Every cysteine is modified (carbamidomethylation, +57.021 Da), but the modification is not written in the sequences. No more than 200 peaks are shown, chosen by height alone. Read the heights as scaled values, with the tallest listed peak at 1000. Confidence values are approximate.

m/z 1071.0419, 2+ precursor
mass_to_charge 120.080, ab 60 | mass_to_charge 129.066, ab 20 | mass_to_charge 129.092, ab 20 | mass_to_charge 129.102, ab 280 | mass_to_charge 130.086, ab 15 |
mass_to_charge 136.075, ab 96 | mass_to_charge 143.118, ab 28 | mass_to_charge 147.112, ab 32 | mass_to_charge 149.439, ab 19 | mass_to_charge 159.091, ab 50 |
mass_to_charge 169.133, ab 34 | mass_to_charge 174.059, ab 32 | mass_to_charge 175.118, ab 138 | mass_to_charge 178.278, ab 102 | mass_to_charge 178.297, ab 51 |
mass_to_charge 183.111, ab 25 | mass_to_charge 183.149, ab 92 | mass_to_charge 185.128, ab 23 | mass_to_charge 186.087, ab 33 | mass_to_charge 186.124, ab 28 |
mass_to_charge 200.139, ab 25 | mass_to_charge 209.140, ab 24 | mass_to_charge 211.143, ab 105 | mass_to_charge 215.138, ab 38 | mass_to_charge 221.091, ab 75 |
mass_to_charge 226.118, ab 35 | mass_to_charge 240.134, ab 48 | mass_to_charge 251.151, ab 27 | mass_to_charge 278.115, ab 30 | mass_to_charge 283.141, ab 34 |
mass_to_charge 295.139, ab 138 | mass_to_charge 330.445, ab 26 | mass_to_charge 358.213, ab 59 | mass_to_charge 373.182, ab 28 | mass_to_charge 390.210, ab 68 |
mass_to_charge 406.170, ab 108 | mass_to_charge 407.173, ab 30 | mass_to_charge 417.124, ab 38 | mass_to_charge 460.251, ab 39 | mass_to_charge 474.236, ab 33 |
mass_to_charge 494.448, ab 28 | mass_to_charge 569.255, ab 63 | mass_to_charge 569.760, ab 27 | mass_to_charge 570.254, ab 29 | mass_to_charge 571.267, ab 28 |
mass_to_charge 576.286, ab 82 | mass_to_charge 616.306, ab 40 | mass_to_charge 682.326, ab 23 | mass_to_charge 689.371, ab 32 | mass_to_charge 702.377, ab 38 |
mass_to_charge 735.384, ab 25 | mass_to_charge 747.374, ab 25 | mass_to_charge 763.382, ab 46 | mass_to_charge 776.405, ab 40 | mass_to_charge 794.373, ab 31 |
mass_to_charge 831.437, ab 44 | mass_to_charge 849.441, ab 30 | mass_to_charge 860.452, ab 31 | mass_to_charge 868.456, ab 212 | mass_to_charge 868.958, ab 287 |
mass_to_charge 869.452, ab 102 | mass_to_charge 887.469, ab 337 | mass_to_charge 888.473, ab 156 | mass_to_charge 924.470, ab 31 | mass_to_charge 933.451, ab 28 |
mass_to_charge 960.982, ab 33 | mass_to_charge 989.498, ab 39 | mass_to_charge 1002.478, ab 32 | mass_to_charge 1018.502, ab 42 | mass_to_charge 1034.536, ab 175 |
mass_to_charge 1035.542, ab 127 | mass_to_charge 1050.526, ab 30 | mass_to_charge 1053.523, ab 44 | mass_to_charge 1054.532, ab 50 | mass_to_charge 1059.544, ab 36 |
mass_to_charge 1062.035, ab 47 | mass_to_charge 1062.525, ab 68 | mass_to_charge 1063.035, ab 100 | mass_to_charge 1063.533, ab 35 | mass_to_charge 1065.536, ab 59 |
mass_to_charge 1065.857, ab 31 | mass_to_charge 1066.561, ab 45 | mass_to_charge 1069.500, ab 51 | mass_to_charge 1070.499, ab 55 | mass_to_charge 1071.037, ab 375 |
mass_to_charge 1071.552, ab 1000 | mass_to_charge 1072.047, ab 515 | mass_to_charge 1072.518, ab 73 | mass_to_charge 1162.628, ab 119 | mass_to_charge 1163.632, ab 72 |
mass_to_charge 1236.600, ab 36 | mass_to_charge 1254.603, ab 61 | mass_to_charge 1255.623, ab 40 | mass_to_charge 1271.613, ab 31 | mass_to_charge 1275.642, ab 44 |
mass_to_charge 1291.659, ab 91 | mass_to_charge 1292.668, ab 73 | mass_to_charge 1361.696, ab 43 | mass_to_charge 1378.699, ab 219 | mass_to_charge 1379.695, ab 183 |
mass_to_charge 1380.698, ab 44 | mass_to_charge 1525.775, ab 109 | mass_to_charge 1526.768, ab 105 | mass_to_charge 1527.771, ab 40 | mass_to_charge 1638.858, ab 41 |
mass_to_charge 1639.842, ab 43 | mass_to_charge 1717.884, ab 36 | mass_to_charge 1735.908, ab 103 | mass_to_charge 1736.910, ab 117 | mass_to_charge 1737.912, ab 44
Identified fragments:
y1 175.118
y4 390.210
y5 576.286
y6 689.371
y8 887.469
y9 1034.536
y10 1162.628
y11 1291.659
y12 1378.699
y13 1525.775
y14 1638.858
y15 1735.908
y15^2+ 868.456
y18^2+ 989.498
b2 221.091
b3 278.115
b4 406.170
b6 616.306
b7 763.382
b11 1254.603
y4-NH3 373.182
y15-H2O 1717.884
b11-H2O 1236.600
a7 735.384
p-H2O^2+ 1062.035
p-NH3^2+ 1062.525
p^2+ 1071.037
internal GA 129.066
internal PL-CO 183.149
internal GQ 186.087
internal PL 211.143
internal TL 215.138
internal QP 226.118
internal GQP 283.141
internal PLF 358.213
internal PLFSEK 702.377
imm. F 120.080
imm. Y 136.075
imm. W 159.091
b4 13C 407.173
y15^2+ 13C 868.958
y15^2+ 13C2 869.452
y8 13C 888.473
y9 13C 1035.542
p-NH3^2+ 13C 1063.035
p-NH3^2+ 13C2 1063.533
y10 13C 1163.632
y11 13C 1292.668
y12 13C 1379.695
y12 13C2 1380.698
y13 13C 1526.768
y13 13C2 1527.771
y15 13C 1736.910
y15 13C2 1737.912
Suggested sequence: YGGQPLFSEKFPTLWSGAR (99%)
PTMs: none
Theoretical neutral mass: 2140.0742 Da
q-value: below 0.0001
From protein: Heterogeneous nuclear ribonucleoprotein U-like protein 2 (Hnrnpul2, Q00PI9)
Measured neutral mass: 2140.069 Da
Order taken from the database: P12-T13, S16-A18

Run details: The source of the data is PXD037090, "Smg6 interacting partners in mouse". Biological source: Mus musculus. Conditions of this sample: material: chromatoid body from testis; genotype: Smg6 germ-cell conditional knockout (Ngn3-Cre); extract: DDX4 immunoprecipitation (chromatoid body isolation). Peptides were generated by digestion with trypsin. Tandem mass spectra were obtained on LTQ Orbitrap Elite by means of HCD fragmentation.